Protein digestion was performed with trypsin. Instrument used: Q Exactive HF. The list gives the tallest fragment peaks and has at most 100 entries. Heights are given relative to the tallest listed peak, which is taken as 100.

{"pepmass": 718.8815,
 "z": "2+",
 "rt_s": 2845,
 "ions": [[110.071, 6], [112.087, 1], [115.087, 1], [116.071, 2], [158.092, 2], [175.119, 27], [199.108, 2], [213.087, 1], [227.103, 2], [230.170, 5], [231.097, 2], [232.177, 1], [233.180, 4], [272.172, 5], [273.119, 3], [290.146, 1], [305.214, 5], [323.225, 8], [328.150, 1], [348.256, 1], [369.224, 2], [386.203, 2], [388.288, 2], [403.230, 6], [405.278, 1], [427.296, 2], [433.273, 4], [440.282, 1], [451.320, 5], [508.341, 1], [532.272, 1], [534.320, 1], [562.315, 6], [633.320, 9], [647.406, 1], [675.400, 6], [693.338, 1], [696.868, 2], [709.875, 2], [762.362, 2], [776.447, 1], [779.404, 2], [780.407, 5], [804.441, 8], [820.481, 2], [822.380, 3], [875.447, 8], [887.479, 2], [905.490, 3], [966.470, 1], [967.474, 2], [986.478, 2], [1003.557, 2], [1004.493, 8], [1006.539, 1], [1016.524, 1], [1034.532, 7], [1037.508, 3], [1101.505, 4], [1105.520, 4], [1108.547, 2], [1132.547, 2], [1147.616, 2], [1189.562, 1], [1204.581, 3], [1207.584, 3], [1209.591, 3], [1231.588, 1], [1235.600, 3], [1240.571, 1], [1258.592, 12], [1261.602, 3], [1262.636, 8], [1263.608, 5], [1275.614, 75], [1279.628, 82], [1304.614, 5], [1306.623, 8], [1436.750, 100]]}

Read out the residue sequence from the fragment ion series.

With a charge of 2+, the precursor at m/z 718.8815 amounts to 1435.748 Da as a neutral molecule.

Here is the y series, read from the C-terminus and starting from water plus a proton (19.018):
y1 175.119: +156.101 = R
y2 290.146: +115.027 = D
y3 403.230: +113.084 = L/I
y4 532.272: +129.042 = E
y5 633.320: +101.048 = T
y6 762.362: +129.042 = E
y7 875.447: +113.085 = L/I
y8 1004.493: +129.046 = E
From the final y ion to the whole peptide (MH+): 432.26 = Q with the terminal +304.21

b series from the N-terminal end, starting value H+ (1.007):
b1 433.273: +432.266 = Q with the terminal +304.21
b2 562.315: +129.042 = E
b3 675.400: +113.085 = L/I
b4 804.441: +129.041 = E
b5 905.490: +101.049 = T
b6 1034.532: +129.042 = E
b7 1147.616: +113.084 = L/I
b8 1262.636: +115.020 = D
Last b -> MH+ - H2O (whole peptide): 156.11 = R

We match the spectrum to (+304.21)-QELETELDR, calculated mass 1435.748 Da. The mass differences alone cannot distinguish L from I.

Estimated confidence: 99%
Labelled peaks: immonium R-NH3 = 112.087, y(1)-NH3 = 158.092, y(1) = 175.119, y(2)-NH3 = 273.119, y(2) = 290.146, cleaved tag = 305.214, y(3)-NH3 = 386.203, y(3) = 403.230, a(1) = 405.278, b(1) = 433.273, y(4) = 532.272, a(2) = 534.320, b(2) = 562.315, y(5) = 633.320, a(3) = 647.406, b(3) = 675.400, p-H2O++ = 709.875, y(6) = 762.362, a(4) = 776.447, b(4) = 804.441, y(7) = 875.447, b(5)-H2O = 887.479, b(5) = 905.490, y(8)-H2O = 986.478, y(8) = 1004.493, a(6) = 1006.539, b(6)-H2O = 1016.524, b(6) = 1034.532, b(7) = 1147.616, b(8) = 1262.636, p = 1436.750